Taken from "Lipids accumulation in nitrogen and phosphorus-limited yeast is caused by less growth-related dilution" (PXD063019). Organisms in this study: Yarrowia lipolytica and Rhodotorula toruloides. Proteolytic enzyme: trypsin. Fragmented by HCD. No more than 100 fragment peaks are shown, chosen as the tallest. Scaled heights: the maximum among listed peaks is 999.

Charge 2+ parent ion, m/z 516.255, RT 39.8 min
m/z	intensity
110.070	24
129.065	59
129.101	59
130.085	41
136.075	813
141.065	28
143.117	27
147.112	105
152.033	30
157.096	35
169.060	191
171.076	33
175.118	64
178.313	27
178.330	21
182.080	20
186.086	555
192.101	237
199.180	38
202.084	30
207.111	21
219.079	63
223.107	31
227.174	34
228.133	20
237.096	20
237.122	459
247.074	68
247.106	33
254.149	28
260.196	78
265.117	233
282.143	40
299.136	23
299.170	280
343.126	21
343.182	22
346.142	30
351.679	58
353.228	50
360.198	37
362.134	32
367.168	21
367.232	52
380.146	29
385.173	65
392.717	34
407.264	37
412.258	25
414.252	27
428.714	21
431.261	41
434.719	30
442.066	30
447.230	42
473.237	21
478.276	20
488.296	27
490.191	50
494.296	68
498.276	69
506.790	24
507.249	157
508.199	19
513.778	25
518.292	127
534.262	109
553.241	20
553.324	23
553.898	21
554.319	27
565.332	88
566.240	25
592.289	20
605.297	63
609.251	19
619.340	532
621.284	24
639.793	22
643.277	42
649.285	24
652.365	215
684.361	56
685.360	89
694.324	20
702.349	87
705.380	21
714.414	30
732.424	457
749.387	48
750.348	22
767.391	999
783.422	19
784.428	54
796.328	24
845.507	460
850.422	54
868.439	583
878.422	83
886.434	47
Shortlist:
1) YTDSASFIK: 0.99
Mods: none; Molecular formula: C47H70N10O16; Monoisotopic mass: 1030.4971 Da; Intensity explained: 43%; Bond coverage: 8 of 8; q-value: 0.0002; Observed mass: 1030.495 Da; Cleavage: one end was not made by the enzyme; Order not shown by the fragments: none
Peak annotations: 129.101 (y1-H2O), 130.085 (y1-NH3), 136.075 (immonium Y), 147.112 (y1), 237.122 (a2), 247.106 (b2-H2O), 260.196 (y2), 265.117 (b2), 362.134 (b3-H2O), 380.146 (b3), 407.264 (y3), 434.719 (y8++), 494.296 (y4), 507.249 (p-H2O++), 565.332 (y5), 652.365 (y6), 749.387 (y7-H2O), 767.391 (y7), 850.422 (y8-H2O), 868.439 (y8)